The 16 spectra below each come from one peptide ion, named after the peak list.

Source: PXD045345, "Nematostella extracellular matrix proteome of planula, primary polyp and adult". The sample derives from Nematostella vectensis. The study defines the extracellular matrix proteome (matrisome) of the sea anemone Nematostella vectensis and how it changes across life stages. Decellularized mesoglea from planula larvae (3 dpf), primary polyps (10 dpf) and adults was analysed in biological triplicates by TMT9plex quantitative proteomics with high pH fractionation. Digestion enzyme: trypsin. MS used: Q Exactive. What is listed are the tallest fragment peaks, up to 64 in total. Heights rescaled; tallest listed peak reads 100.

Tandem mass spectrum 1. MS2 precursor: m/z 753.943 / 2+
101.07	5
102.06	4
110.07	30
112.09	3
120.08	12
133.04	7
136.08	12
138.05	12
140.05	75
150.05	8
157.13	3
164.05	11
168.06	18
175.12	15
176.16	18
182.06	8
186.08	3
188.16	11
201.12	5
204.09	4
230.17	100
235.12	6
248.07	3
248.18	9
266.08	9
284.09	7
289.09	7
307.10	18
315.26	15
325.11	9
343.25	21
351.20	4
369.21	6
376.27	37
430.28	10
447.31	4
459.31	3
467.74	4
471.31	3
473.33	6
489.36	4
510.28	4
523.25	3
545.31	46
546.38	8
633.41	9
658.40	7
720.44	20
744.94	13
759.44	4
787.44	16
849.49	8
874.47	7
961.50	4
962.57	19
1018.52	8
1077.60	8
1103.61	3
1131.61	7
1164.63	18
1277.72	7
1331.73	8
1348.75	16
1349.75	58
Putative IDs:
* [TMT6plex]-LSDLESSGLK[TMT6plex] (confidence 99%)
Identified fragments: 102.06 = Imm-E, 230.17 = intact tag, 315.26 = a1, 343.25 = b1, 376.27 = y1, 430.28 = b2, 489.36 = y2, 545.31 = b3, 546.38 = y3, 633.41 = y4, 658.40 = b4, 720.44 = y5, 744.94 = precursor-18^2, 759.44 = a5, 787.44 = b5, 849.49 = y6, 874.47 = b6, 961.50 = b7, 962.57 = y7, 1018.52 = b8, 1077.60 = y8, 1103.61 = a9, 1131.61 = b9, 1164.63 = y9

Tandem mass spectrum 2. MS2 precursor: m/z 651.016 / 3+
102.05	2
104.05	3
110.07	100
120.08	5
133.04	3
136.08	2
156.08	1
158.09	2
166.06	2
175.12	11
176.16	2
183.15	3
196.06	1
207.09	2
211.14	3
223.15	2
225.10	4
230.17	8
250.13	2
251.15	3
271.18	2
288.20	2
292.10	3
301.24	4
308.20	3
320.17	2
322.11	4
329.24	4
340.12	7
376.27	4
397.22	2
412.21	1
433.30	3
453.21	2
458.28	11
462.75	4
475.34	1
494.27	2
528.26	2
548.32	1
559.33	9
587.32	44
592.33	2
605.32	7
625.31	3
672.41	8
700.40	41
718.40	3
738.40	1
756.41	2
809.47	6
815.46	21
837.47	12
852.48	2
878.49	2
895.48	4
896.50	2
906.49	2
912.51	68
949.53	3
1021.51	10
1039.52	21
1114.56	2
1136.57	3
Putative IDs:
* [TMT6plex]-VEELHSDPPIWMLR (confidence 99%)
Identified fragments: 102.05 = Imm-E, 104.05 = Imm-M, 110.07 = Imm-H, 158.09 = y1-17, 175.12 = y1, 183.15 = int PI-28, 207.09 = int HS-18, 211.14 = int PI, 223.15 = int LH-28, 225.10 = int HS, 230.17 = intact tag, 251.15 = int LH, 271.18 = y2-17, 288.20 = y2, 301.24 = a1, 308.20 = int PPI, 322.11 = int HSD-18, 329.24 = b1, 340.12 = int HSD, 397.22 = int PIW, 453.21 = int LHSD, 458.28 = b2, 462.75 = b6^2, 494.27 = int PPIW, 528.26 = int PIWM, 559.33 = a3, 587.32 = b3, 605.32 = y4, 625.31 = int PPIWM, 672.41 = a4, 700.40 = b4, 718.40 = y5, 738.40 = int PPIWML, 809.47 = a5, 815.46 = y6, 837.47 = b5, 895.48 = y7-17, 906.49 = b6-18, 912.51 = y7, 1021.51 = b7-18, 1039.52 = b7, 1114.56 = y9, 1136.57 = b8

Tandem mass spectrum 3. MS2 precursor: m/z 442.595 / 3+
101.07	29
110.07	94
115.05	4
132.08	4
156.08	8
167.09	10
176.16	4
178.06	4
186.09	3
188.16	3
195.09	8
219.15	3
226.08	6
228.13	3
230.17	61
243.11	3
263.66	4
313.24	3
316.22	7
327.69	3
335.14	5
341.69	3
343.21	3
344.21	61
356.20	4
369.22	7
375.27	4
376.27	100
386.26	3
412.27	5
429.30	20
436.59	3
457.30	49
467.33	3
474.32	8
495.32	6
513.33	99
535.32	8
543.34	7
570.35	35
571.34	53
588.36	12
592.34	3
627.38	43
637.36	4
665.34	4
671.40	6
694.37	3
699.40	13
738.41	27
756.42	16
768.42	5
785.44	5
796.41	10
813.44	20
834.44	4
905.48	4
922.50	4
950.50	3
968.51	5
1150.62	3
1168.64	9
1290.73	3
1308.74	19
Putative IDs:
* [TMT6plex]-NLNQGGHK[TMT6plex] (confidence 99%)
Identified fragments: 101.07 = Imm-Q, 110.07 = Imm-H, 115.05 = int GG, 167.09 = int GH-28, 186.09 = int QG, 195.09 = int GH, 228.13 = int LN, 230.17 = intact tag, 243.11 = int NQ, 316.22 = a1, 344.21 = b1, 376.27 = y1, 429.30 = a2, 436.59 = precursor-18^3, 457.30 = b2, 495.32 = y2-18, 513.33 = y2, 543.34 = a3, 570.35 = y3, 571.34 = b3, 627.38 = y4, 671.40 = a4, 699.40 = b4, 738.41 = b5-18, 756.42 = b5, 785.44 = a6, 796.41 = b6-17, 813.44 = b6, 922.50 = a7, 950.50 = b7

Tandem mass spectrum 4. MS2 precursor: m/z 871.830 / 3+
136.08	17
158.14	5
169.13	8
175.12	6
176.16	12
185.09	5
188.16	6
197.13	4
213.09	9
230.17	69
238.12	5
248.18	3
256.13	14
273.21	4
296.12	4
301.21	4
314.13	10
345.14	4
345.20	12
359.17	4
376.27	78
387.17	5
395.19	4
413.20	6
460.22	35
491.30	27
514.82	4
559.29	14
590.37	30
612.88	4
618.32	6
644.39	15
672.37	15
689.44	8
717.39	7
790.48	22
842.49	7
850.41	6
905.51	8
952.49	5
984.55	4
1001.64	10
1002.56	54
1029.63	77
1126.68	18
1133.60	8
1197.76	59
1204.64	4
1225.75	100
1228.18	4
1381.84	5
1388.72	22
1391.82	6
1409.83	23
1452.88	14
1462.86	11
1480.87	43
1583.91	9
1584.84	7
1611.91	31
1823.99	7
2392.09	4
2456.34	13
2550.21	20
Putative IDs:
* [TMT6plex]-DDVIK[TMT6plex]PVPSAMPDTVVDK[TMT6plex] (confidence 99%)
Identified fragments: 169.13 = int PV-28, 185.09 = int PS, 197.13 = int PV, 213.09 = int PD, 230.17 = intact tag, 238.12 = int PSA-18, 256.13 = int PSA, 296.12 = int PDT-18, 314.13 = int PDT, 345.20 = b1, 376.27 = y1, 387.17 = int PSAM, 413.20 = int PDTV, 460.22 = b2, 491.30 = y2, 559.29 = b3, 590.37 = y3, 672.37 = b4, 689.44 = y4, 790.48 = y5, 905.51 = y6, 984.55 = y7-18, 1001.64 = a5, 1002.56 = y7, 1029.63 = b5, 1126.68 = b6, 1133.60 = y8, 1197.76 = a7, 1204.64 = y9, 1225.75 = b7, 1381.84 = a9, 1388.72 = y11, 1391.82 = b9-18, 1409.83 = b9, 1452.88 = a10, 1462.86 = b10-18, 1480.87 = b10, 1583.91 = a11, 1584.84 = y13, 1611.91 = b11, 1823.99 = b13

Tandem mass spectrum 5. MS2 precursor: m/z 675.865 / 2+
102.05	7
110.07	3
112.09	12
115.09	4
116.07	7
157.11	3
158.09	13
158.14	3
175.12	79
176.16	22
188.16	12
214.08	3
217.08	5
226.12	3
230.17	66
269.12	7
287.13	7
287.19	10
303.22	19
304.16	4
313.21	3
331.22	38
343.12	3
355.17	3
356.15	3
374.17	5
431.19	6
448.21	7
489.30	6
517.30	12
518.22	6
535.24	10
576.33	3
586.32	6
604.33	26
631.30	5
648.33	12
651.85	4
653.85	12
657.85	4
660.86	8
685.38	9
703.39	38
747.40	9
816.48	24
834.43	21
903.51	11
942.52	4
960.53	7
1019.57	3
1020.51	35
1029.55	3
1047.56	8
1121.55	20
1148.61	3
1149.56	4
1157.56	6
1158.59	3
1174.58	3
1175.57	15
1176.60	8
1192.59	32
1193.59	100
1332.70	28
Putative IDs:
* [TMT6plex]-TWSVLSGSER (confidence 99%)
Identified fragments: 102.05 = Imm-E, 112.09 = Imm-R-17, 157.11 = y1-18, 158.09 = y1-17, 175.12 = y1, 217.08 = int SE, 230.17 = intact tag, 287.13 = y2-17, 303.22 = a1, 304.16 = y2, 331.22 = b1, 374.17 = y3-17, 431.19 = y4-17, 448.21 = y4, 489.30 = a2, 517.30 = b2, 518.22 = y5-17, 535.24 = y5, 576.33 = a3, 586.32 = b3-18, 604.33 = b3, 631.30 = y6-17, 648.33 = y6, 685.38 = b4-18, 703.39 = b4, 747.40 = y7, 816.48 = b5, 834.43 = y8, 903.51 = b6, 942.52 = b7-18, 960.53 = b7, 1019.57 = a8, 1020.51 = y9, 1029.55 = b8-18, 1047.56 = b8, 1148.61 = a9, 1158.59 = b9-18, 1176.60 = b9

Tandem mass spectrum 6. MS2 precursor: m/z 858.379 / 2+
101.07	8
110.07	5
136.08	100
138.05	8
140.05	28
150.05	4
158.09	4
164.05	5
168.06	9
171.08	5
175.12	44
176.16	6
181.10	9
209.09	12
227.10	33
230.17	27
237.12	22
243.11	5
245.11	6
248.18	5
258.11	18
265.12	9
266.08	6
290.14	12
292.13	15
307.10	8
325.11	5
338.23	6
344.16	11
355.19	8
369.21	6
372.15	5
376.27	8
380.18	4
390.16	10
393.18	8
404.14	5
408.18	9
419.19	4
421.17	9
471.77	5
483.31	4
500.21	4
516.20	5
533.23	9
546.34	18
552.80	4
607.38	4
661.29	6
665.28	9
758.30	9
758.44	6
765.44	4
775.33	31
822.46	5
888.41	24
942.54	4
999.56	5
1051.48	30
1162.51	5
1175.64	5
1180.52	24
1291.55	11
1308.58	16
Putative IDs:
* [Acetyl]-TTYQEYINQNEDR (confidence 99%)
Identified fragments: 101.07 = Imm-Q, 136.08 = Imm-Y, 158.09 = y1-17, 175.12 = y1, 227.10 = b2-18, 237.12 = int TY-28, 243.11 = int NQ, 245.11 = b2, 258.11 = int QE, 265.12 = int TY, 290.14 = y2, 292.13 = int YQ, 372.15 = int QNE, 380.18 = a3, 390.16 = b3-18, 393.18 = int TYQ, 408.18 = b3, 419.19 = y3, 421.17 = int YQE, 516.20 = y4-17, 533.23 = y4, 661.29 = y5, 665.28 = b5, 758.30 = y6-17, 775.33 = y6, 888.41 = y7, 1051.48 = y8, 1162.51 = y9-18, 1180.52 = y9, 1291.55 = y10-17, 1308.58 = y10

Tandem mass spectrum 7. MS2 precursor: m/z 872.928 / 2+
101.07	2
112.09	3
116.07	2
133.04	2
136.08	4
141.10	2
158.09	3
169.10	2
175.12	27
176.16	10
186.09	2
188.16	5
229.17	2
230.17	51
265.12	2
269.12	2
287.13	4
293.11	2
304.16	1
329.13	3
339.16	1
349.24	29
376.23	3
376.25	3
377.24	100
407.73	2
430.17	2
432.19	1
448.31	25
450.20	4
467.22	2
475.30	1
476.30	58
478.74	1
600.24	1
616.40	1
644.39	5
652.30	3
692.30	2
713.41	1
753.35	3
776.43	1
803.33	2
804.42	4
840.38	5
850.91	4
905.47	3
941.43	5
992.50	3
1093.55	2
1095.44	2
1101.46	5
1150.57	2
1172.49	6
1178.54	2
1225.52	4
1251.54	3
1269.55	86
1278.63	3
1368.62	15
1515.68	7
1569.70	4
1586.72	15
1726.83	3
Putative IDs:
* [TMT6plex]-FVPAC[Carbamidomethyl]TSTGQYER (confidence 99%)
Identified fragments: 101.07 = Imm-Q, 112.09 = Imm-R-17, 133.04 = Imm-C(cam), 136.08 = Imm-Y, 141.10 = int PA-28, 158.09 = y1-17, 169.10 = int PA, 175.12 = y1, 186.09 = int GQ, 230.17 = intact tag, 265.12 = int YE-28, 287.13 = y2-17, 293.11 = int YE, 304.16 = y2, 329.13 = int PAC[Carbamidomethyl], 349.24 = a1, 377.24 = b1, 430.17 = int PAC[Carbamidomethyl]T, 448.31 = a2, 450.20 = y3-17, 467.22 = y3, 476.30 = b2, 616.40 = a4, 644.39 = b4, 652.30 = y5, 753.35 = y6, 776.43 = a5, 804.42 = b5, 840.38 = y7, 905.47 = b6, 941.43 = y8, 992.50 = b7, 1093.55 = b8, 1101.46 = y9, 1150.57 = b9, 1172.49 = y10, 1251.54 = y11-18, 1269.55 = y11, 1278.63 = b10, 1368.62 = y12

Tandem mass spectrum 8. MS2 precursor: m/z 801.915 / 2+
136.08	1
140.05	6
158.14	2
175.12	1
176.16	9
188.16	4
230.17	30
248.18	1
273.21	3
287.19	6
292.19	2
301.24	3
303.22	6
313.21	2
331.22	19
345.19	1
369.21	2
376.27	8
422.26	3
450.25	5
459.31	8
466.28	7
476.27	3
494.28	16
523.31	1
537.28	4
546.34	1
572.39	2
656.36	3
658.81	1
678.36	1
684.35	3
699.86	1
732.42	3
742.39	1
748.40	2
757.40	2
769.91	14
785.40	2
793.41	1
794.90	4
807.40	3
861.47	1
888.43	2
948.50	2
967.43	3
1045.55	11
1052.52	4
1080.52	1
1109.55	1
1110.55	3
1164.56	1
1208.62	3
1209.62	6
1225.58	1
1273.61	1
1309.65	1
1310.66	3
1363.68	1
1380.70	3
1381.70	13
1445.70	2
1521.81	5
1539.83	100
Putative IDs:
* [TMT6plex]-TYPSEC[Carbamidomethyl]IM[Oxidation]K[TMT6plex] (confidence 99%)
Identified fragments: 136.08 = Imm-Y, 230.17 = intact tag, 303.22 = a1, 331.22 = b1, 376.27 = y1, 459.31 = y2-64, 466.28 = a2, 476.27 = b2-18, 494.28 = b2, 523.31 = y2, 572.39 = y3-64, 678.36 = b4, 732.42 = y4-64, 769.91 = precursor-64^2, 793.41 = precursor-17^2, 807.40 = b5, 861.47 = y5-64, 948.50 = y6-64, 967.43 = b6, 1045.55 = y7-64, 1052.52 = a7, 1080.52 = b7, 1109.55 = y7, 1208.62 = y8-64

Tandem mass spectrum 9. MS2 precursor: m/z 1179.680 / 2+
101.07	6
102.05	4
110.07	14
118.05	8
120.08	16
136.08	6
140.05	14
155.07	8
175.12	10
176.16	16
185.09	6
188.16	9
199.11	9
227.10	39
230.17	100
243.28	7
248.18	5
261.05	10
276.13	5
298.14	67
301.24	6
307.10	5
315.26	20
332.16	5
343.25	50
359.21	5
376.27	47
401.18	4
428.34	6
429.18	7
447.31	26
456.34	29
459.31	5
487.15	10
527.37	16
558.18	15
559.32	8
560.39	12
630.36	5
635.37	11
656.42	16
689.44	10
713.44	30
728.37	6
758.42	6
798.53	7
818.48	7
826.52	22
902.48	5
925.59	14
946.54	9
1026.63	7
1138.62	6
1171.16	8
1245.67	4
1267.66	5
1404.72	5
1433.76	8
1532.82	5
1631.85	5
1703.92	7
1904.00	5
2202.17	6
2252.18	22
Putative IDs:
* [TMT6plex]-LIAEGIVTSAEVQEEIAK[TMT6plex] (confidence 99%)
Identified fragments: 101.07 = Imm-Q, 102.05 = Imm-E, 230.17 = intact tag, 315.26 = a1, 343.25 = b1, 376.27 = y1, 428.34 = a2, 447.31 = y2, 456.34 = b2, 527.37 = b3, 560.39 = y3, 656.42 = b4, 689.44 = y4, 713.44 = b5, 798.53 = a6, 818.48 = y5, 826.52 = b6, 925.59 = b7, 946.54 = y6, 1026.63 = b8, 1171.16 = precursor-17^2, 1433.76 = y11, 1532.82 = y12

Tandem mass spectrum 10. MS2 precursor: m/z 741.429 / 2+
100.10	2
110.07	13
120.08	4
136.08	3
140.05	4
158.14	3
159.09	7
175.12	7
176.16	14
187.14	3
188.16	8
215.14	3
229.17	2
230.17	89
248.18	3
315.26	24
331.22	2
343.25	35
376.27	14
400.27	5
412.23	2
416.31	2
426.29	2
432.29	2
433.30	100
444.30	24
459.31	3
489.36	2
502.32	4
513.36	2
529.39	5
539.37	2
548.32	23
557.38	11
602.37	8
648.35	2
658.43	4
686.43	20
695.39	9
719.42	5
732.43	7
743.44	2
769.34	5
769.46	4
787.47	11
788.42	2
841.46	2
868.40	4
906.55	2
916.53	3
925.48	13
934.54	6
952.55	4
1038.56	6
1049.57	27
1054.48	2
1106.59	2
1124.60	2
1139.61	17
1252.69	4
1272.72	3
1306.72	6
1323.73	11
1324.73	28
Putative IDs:
* [TMT6plex]-ITIETFDGK[TMT6plex] (confidence 90%)
Identified fragments: 120.08 = Imm-F, 187.14 = int TI-28, 215.14 = int TI, 230.17 = intact tag, 315.26 = a1, 343.25 = b1, 376.27 = y1, 416.31 = a2, 426.29 = b2-18, 433.30 = y2, 444.30 = b2, 529.39 = a3, 539.37 = b3-18, 548.32 = y3, 557.38 = b3, 658.43 = a4, 686.43 = b4, 695.39 = y4, 732.43 = precursor-18^2, 769.46 = b5-18, 787.47 = b5, 906.55 = a6, 916.53 = b6-18, 925.48 = y6, 934.54 = b6, 1038.56 = y7, 1049.57 = b7, 1106.59 = b8, 1139.61 = y8

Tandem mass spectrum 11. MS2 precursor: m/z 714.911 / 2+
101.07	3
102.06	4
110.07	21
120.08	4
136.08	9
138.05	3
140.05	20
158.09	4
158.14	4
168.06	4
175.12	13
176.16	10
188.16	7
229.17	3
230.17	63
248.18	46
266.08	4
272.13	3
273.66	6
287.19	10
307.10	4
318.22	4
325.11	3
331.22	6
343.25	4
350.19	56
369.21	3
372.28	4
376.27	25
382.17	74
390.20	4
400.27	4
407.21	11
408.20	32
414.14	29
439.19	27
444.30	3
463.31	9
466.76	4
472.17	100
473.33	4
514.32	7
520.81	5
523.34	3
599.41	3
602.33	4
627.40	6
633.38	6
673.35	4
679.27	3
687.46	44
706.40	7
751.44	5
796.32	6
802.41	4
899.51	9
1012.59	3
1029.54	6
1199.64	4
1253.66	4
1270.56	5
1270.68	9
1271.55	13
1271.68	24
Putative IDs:
* [TMT6plex]-GINISANLQNR (confidence 90%)
Identified fragments: 101.07 = Imm-Q, 158.09 = y1-17, 175.12 = y1, 230.17 = intact tag, 272.13 = y2-17, 287.19 = b1, 372.28 = a2, 400.27 = b2, 514.32 = b3, 599.41 = a4, 627.40 = b4, 706.40 = precursor-17^2, 802.41 = y7, 899.51 = b7, 1012.59 = b8, 1029.54 = y9

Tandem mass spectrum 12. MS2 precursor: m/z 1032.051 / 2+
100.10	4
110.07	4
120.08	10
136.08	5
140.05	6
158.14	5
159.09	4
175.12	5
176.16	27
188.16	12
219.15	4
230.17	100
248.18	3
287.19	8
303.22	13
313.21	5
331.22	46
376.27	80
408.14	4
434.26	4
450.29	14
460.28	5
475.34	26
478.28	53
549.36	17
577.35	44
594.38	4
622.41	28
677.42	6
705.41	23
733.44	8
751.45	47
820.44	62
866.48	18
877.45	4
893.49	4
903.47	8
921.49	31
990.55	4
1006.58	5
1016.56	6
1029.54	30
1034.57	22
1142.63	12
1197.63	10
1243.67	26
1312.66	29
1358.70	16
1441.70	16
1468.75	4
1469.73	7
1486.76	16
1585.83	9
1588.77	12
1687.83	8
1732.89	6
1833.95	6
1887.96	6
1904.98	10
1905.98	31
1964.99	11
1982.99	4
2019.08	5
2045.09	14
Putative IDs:
* [TMT6plex]-TFVQDTIYDEFVK[TMT6plex] (confidence 90%)
Identified fragments: 120.08 = Imm-F, 136.08 = Imm-Y, 230.17 = intact tag, 303.22 = a1, 331.22 = b1, 376.27 = y1, 408.14 = int YDE, 450.29 = a2, 460.28 = b2-18, 475.34 = y2, 478.28 = b2, 549.36 = a3, 577.35 = b3, 622.41 = y3, 677.42 = a4, 705.41 = b4, 733.44 = y4-18, 751.45 = y4, 820.44 = b5, 866.48 = y5, 893.49 = a6, 903.47 = b6-18, 921.49 = b6, 1006.58 = a7, 1016.56 = b7-18, 1029.54 = y6, 1034.57 = b7, 1142.63 = y7, 1197.63 = b8, 1243.67 = y8, 1312.66 = b9, 1358.70 = y9, 1441.70 = b10, 1468.75 = y10-18, 1469.73 = y10-17, 1486.76 = y10, 1585.83 = y11, 1588.77 = b11, 1687.83 = b12, 1732.89 = y12

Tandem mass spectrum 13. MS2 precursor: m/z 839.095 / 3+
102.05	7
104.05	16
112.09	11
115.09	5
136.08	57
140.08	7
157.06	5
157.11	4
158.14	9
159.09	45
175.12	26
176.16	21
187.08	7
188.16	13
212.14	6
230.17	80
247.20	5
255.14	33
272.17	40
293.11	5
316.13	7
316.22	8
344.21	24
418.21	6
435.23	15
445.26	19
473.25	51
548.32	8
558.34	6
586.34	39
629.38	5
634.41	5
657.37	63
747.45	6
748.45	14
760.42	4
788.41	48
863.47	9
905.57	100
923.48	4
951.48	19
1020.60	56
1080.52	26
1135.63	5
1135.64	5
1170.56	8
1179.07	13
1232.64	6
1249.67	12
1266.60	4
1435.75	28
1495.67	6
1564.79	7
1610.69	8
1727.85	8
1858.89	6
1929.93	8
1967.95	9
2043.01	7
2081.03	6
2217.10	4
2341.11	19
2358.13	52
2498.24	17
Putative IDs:
* [TMT6plex]-NELAMYEWNDDK[TMT6plex]LYPR (confidence 99%)
Identified fragments: 102.05 = Imm-E, 104.05 = Imm-M, 112.09 = Imm-R-17, 136.08 = Imm-Y, 157.11 = y1-18, 159.09 = Imm-W, 175.12 = y1, 230.17 = intact tag, 255.14 = y2-17, 272.17 = y2, 293.11 = int YE, 316.13 = int EW, 316.22 = a1, 344.21 = b1, 418.21 = y3-17, 435.23 = y3, 445.26 = a2, 473.25 = b2, 548.32 = y4, 558.34 = a3, 586.34 = b3, 629.38 = a4, 634.41 = int K[TMT6plex]LY, 657.37 = b4, 760.42 = a5, 788.41 = b5, 905.57 = y5, 923.48 = a6, 951.48 = b6, 1020.60 = y6, 1080.52 = b7, 1135.63 = y7, 1232.64 = y8-17, 1249.67 = y8, 1266.60 = b8, 1435.75 = y9, 1495.67 = b10, 1564.79 = y10, 1610.69 = b11, 1727.85 = y11, 1858.89 = y12, 1929.93 = y13, 1967.95 = b12, 2043.01 = y14, 2081.03 = b13

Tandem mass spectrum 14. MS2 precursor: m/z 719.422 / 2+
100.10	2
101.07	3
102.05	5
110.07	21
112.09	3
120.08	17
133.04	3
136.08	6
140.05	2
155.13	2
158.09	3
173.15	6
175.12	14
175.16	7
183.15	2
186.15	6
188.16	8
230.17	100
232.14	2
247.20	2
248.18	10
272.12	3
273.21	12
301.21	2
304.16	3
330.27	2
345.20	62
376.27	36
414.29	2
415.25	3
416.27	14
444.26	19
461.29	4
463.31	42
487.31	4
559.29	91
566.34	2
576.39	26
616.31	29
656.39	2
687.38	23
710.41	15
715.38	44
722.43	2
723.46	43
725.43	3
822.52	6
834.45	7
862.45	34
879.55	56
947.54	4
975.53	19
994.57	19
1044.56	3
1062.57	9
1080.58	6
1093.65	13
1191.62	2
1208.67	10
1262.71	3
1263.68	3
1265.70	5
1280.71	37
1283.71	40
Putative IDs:
* [TMT6plex]-DVDGVFLSK[TMT6plex] (confidence 99%)
Identified fragments: 120.08 = Imm-F, 230.17 = intact tag, 272.12 = int VDG, 304.16 = int GVF, 345.20 = b1, 376.27 = y1, 416.27 = a2, 444.26 = b2, 463.31 = y2, 559.29 = b3, 576.39 = y3, 616.31 = b4, 687.38 = a5, 710.41 = precursor-18^2, 715.38 = b5, 723.46 = y4, 822.52 = y5, 834.45 = a6, 862.45 = b6, 879.55 = y6, 947.54 = a7, 975.53 = b7, 994.57 = y7, 1044.56 = b8-18, 1062.57 = b8, 1093.65 = y8

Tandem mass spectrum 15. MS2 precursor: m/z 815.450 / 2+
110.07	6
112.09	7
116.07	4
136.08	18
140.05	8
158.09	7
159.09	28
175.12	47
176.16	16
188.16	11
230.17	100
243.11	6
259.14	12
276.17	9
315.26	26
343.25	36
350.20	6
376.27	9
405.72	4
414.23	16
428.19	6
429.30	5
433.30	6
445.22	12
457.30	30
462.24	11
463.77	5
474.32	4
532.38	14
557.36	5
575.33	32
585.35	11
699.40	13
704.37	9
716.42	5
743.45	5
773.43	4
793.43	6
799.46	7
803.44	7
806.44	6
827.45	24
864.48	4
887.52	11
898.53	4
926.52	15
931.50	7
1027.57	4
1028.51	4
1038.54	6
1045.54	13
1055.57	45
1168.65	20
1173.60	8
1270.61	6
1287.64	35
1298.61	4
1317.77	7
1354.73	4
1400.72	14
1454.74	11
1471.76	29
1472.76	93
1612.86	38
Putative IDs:
* [TMT6plex]-LNQNQVEIWTR (confidence 99%)
Identified fragments: 112.09 = Imm-R-17, 158.09 = y1-17, 159.09 = Imm-W, 175.12 = y1, 230.17 = intact tag, 243.11 = int NQ, 259.14 = y2-17, 276.17 = y2, 315.26 = a1, 343.25 = b1, 429.30 = a2, 445.22 = y3-17, 457.30 = b2, 462.24 = y3, 557.36 = a3, 575.33 = y4, 585.35 = b3, 699.40 = b4, 704.37 = y5, 799.46 = a5, 803.44 = y6, 806.44 = precursor-18^2, 827.45 = b5, 898.53 = a6, 926.52 = b6, 931.50 = y7, 1027.57 = a7, 1028.51 = y8-17, 1038.54 = b7-17, 1045.54 = y8, 1055.57 = b7, 1168.65 = b8, 1173.60 = y9, 1270.61 = y10-17, 1287.64 = y10, 1354.73 = b9

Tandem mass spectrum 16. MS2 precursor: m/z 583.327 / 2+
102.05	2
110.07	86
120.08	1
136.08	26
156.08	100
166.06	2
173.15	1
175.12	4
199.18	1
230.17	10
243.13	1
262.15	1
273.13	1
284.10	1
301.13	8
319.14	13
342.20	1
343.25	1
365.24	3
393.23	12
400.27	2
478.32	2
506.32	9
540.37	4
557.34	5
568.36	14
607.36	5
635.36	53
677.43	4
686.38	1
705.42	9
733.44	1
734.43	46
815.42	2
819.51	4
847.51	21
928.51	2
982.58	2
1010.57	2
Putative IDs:
* [TMT6plex]-YIEVLYH (confidence 95%)
Identified fragments: 102.05 = Imm-E, 110.07 = Imm-H, 136.08 = Imm-Y, 156.08 = y1, 230.17 = intact tag, 243.13 = int IE, 301.13 = y2-18, 319.14 = y2, 342.20 = int IEV, 365.24 = a1, 393.23 = b1, 478.32 = a2, 506.32 = b2, 607.36 = a3, 635.36 = b3, 734.43 = b4, 819.51 = a5, 847.51 = b5, 982.58 = a6, 1010.57 = b6